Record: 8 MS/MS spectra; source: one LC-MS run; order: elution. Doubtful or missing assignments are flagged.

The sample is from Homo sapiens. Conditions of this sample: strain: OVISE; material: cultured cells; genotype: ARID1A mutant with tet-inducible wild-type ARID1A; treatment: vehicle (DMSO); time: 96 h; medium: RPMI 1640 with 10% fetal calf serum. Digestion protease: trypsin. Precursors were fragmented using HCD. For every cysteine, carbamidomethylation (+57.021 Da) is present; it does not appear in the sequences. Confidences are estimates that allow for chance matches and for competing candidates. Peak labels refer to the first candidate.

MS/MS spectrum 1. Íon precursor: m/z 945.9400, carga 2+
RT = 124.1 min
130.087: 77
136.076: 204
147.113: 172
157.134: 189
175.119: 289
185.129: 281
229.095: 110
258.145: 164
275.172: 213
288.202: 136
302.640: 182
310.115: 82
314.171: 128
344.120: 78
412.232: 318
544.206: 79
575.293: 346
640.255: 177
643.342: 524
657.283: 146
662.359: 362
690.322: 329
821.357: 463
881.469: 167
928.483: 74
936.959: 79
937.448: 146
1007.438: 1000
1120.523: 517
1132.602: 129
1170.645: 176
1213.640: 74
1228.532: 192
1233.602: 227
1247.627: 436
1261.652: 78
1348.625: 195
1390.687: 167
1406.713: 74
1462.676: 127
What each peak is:
147.113,y1
275.172,y2
412.232,y3
575.293,y4
690.322,y5
821.357,y6
1007.438,y7
1120.523,y8
1233.602,y9
1348.625,y10
1462.676,y11
185.129,b2
314.171,b3
657.283,b6
130.087,y1-NH3
258.145,y2-NH3
640.255,b6-NH3
157.134,a2
229.095,internal NN
344.120,internal NND
136.076,Imm-Y
Interpretation: IAENNDLLWMDYHQK via the M+1 peak, probability 85% or other, probability 15%
Stretches of unproven order: I1-A2

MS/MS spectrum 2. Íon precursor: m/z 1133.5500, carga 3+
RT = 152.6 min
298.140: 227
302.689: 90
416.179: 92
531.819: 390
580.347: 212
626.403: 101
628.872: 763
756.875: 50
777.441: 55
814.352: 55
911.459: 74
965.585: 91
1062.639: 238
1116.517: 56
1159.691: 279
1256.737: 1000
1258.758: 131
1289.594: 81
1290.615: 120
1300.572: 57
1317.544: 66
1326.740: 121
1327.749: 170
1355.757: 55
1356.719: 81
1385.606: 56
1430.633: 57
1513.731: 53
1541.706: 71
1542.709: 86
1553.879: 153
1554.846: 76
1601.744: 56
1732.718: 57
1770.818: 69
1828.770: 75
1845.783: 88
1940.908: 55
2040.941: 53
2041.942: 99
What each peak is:
626.403,y6
965.585,y9
1062.639,y10
531.819,y10²⁺
1159.691,y11
580.347,y11²⁺
1256.737,y12
628.872,y12²⁺
1553.879,y15
777.441,y15²⁺
416.179,b4
814.352,b8
1300.572,b12
1732.718,b16
1845.783,b17
1828.770,b17-NH3
298.140,internal PEA
Interpretation: NAETPEATTQQETDTDLPEAPPPPLEPAVIAR, probability 90%
Stretches of unproven order: N1-T4, P5-T8, T9-E12, T13-D16, P18-A20, P24-E26, P27-R32

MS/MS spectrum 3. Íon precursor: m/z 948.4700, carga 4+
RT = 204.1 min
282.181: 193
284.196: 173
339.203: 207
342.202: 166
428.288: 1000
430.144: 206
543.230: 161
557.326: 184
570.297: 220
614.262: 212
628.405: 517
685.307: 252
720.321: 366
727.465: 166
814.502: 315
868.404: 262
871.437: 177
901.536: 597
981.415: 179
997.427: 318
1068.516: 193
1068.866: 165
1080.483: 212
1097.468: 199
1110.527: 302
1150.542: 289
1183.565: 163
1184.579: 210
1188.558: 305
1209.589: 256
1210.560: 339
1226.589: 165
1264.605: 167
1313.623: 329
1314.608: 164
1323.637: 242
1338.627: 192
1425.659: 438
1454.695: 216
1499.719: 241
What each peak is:
428.288,y4
628.405,y6
727.465,y7
814.502,y8
901.536,y9
871.437,y17²⁺
1068.516,y29³⁺
1188.558,y32³⁺
342.202,b3
282.181,internal PLA
Interpretation: LLDNMAEFFRPTEQDLQHGNSMNSLSSVSLPLAK via the M+1 peak, probability 75% or other, probability 25%

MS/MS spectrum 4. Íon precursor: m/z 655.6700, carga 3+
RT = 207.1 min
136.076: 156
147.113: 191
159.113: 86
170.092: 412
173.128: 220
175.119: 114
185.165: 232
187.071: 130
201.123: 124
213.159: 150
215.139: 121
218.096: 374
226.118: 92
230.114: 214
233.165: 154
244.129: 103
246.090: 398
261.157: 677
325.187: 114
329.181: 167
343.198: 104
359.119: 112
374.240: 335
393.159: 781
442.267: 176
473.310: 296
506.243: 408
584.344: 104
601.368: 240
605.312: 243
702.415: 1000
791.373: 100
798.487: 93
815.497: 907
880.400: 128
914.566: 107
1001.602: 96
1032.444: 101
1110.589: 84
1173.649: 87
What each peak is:
147.113,y1
261.157,y2
374.240,y3
473.310,y4
601.368,y5
702.415,y6
815.497,y7
914.566,y8
1001.602,y9
1173.649,y11
246.090,b2
393.159,b3
506.243,b4
605.312,b5
791.373,b7
244.129,y2-NH3
584.344,y5-NH3
343.198,y6-NH3²⁺
1032.444,b10-H2O
218.096,a2
185.165,internal LV-CO
187.071,internal GE
213.159,internal LV
215.139,internal IT
230.114,internal TQ
329.181,internal TQV
359.119,internal GEGD
442.267,internal VITQ
Interpretation: NMFLVGEGDSVITQVLNK via the M+1 peak, probability 90%
Stretches of unproven order: N1-M2, G6-E7, G8-D9

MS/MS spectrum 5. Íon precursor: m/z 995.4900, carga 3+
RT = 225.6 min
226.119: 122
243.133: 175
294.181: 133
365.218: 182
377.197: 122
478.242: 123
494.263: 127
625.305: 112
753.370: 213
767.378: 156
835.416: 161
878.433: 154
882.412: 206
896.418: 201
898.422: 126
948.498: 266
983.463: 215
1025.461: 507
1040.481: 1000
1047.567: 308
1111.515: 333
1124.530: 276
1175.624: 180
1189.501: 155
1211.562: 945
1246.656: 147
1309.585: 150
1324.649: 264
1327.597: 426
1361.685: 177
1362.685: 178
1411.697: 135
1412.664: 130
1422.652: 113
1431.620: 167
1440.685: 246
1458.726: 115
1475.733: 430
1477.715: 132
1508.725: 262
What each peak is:
294.181,y2
365.218,y3
494.263,y4
767.378,y6
896.418,y7
1025.461,y8
1124.530,y9
1211.562,y10
1324.649,y11
1508.725,y13
226.119,b3
835.416,b8
948.498,b9
1047.567,b10
1175.624,b11
1246.656,b12
1361.685,b13
1475.733,b14
878.433,b17-NH3²⁺
243.133,internal LE
1362.685,b13+i
Interpretation: GPALDLMHIVQADNPSISVEECLEAFK via the M+1 peak, probability 90%
Stretches of unproven order: G1-A3, L4-H8, P15-S16, C22-L23, F26-K27

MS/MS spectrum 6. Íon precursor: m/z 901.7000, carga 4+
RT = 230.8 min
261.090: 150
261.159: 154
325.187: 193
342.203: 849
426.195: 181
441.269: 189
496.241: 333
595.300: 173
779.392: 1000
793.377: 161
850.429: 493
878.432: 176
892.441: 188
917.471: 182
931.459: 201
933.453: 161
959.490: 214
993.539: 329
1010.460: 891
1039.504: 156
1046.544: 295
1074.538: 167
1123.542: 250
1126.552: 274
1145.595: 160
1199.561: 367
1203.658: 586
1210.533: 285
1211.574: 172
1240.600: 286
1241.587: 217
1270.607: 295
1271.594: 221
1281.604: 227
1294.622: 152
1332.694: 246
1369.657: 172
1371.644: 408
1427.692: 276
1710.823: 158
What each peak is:
496.241,y4
595.300,y5
779.392,y7
850.429,y8
1010.460,y9
1123.542,y10
1281.604,y12
342.203,b3
441.269,b4
1046.544,b20²⁺
1240.600,b24²⁺
325.187,internal PVQ
Interpretation: DLLVAAEAFSELNHLSPVQGTEASLCAPSVYEGK via the M+1 peak, probability 90%
Stretches of unproven order: D1-L3, A5-G20, T21-E22, A23-S24, P28-S29, Y31-K34

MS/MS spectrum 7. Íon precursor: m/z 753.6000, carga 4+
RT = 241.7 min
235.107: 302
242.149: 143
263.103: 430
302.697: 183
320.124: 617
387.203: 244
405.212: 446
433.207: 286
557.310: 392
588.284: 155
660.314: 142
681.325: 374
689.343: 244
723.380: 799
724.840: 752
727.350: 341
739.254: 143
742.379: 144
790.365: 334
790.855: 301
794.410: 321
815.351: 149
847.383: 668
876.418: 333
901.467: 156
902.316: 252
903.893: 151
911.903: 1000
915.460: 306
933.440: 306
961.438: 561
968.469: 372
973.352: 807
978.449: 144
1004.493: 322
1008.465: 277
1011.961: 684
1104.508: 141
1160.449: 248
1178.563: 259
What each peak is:
557.310,y4
588.284,y9²⁺
681.325,y10²⁺
724.840,y11²⁺
790.365,y12²⁺
847.383,y13²⁺
911.903,y14²⁺
961.438,y15²⁺
1011.961,y16²⁺
1104.508,y18²⁺
263.103,b2
320.124,b3
433.207,b4
815.351,y6-NH3
235.107,a2
405.212,a4
Interpretation: FDGILADAGQTVENMSWMLVCDRPER via the M+1 peak, probability 90%
Stretches of unproven order: F1-D2, L5-A8, G9-Q10, M18-D22, R23-R26

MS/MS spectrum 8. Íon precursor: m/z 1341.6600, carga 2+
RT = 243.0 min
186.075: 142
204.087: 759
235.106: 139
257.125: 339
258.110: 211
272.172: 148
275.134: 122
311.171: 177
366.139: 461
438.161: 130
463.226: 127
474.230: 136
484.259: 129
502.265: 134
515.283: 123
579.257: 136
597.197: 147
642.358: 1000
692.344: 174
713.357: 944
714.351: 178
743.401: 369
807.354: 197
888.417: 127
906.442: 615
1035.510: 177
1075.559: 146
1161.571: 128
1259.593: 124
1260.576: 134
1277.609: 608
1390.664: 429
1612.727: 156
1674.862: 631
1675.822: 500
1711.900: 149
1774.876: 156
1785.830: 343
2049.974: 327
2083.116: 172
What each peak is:
642.358,y5
743.401,y6
1035.510,y8
1277.609,y10
1675.822,y14
1774.876,y15
2049.974,y17
235.106,b2
1259.593,y10-H2O
1260.576,y10-NH3
502.265,b5-H2O
Interpretation: SFLTALCDVGN[Deamidated]LINQEYTPQIER, probability 90%
Stretches of unproven order: S1-F2, L3-L6, C7-D8, G10-I13, N14-Q15, E16-Y17, P19-R23